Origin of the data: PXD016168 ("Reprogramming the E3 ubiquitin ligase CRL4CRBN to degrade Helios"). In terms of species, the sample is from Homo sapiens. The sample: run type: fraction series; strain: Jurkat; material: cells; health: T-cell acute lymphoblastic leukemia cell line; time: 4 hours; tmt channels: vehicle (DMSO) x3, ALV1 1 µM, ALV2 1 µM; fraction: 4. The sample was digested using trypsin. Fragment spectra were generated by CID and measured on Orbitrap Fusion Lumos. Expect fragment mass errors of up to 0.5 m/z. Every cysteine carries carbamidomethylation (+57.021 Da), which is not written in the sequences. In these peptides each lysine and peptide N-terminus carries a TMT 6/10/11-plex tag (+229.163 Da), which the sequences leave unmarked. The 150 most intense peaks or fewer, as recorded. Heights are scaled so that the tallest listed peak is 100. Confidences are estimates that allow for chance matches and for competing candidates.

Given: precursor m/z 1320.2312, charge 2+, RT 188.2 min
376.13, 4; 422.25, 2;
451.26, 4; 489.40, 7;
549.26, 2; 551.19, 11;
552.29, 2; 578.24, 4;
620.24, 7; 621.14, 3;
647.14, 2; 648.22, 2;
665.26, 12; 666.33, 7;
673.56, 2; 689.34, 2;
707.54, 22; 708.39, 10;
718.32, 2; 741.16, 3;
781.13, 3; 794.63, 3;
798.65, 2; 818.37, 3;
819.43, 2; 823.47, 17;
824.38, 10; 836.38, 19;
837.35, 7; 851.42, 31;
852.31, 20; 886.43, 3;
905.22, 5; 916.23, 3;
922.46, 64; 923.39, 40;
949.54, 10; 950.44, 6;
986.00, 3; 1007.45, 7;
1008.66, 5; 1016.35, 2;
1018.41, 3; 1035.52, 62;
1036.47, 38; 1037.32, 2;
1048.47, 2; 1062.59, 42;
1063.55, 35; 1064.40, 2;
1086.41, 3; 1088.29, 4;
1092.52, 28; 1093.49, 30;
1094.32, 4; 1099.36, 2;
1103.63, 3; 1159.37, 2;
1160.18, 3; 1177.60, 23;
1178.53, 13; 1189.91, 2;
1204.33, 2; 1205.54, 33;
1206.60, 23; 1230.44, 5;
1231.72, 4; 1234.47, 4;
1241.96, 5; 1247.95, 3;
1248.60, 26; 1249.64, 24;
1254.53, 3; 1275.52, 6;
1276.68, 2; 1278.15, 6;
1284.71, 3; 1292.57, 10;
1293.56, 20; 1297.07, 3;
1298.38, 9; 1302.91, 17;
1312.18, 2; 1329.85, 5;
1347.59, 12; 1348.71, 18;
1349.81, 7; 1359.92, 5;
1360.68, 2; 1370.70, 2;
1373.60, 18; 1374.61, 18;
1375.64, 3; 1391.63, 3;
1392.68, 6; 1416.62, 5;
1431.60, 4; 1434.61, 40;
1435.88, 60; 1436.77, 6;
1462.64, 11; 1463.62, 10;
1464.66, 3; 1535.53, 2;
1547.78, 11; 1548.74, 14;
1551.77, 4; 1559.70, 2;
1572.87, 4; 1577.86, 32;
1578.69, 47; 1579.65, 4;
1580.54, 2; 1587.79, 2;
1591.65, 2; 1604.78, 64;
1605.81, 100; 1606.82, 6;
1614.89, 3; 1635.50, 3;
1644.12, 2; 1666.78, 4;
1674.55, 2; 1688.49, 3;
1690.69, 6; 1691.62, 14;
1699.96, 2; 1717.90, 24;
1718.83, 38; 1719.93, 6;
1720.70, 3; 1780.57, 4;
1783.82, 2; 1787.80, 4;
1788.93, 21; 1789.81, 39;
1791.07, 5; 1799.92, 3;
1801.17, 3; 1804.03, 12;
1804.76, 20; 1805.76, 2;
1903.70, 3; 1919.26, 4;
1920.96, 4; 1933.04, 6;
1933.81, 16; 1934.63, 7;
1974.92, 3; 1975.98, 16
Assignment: GYTNWAIGLSVADLIESMLK (prob. 99%)
Mods: only the fixed ones; Molecular formula: C115[13C]8H197N25[15N]2O34S; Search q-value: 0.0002; Protein match: L-lactate dehydrogenase B chain (LDHB, P07195); Protein positions: 247-266; Taxon: Homo sapiens
Annotation:
- 376.13: y_1
- 422.25: a_2
- 489.40: y_2
- 551.19: b_3
- 552.29: b_3 isotope
- 620.24: y_3
- 621.14: y_3 isotope
- 648.22: b_4-17
- 665.26: b_4
- 689.34: y_4-18
- 707.54: y_4
- 708.39: y_4 isotope
- 818.37: y_5-18
- 823.47: a_5
- 836.38: y_5
- 837.35: y_5 isotope
- 851.42: b_5
- 852.31: b_5 isotope
- 922.46: b_6
- 923.39: b_6 isotope
- 949.54: y_6
- 950.44: y_6 isotope
- 1007.45: a_7
- 1018.41: b_7-17
- 1035.52: b_7
- 1036.47: b_7 isotope
- 1062.59: y_7
- 1063.55: y_7 isotope
- 1092.52: b_8
- 1177.60: y_8 or a_9
- 1205.54: b_9
- 1206.60: b_9 isotope
- 1231.72: y_9-17
- 1248.60: y_9
- 1249.64: y_9 isotope
- 1275.52: b_10-17
- 1276.68: b_10-17 isotope
- 1292.57: b_10
- 1347.59: y_10
- 1373.60: b_11-18
- 1374.61: b_11-17
- 1375.64: b_11-17 isotope
- 1391.63: b_11
- 1434.61: y_11
- 1462.64: b_12
- 1463.62: b_12 isotope
- 1547.78: y_12
- 1559.70: b_13-18
- 1577.86: b_13
- 1587.79: y_13-17
- 1604.78: y_13
- 1699.96: y_14-18
- 1717.90: y_14
- 1788.93: y_15
- 1804.03: b_15
- 1933.04: b_16
- 1974.92: y_16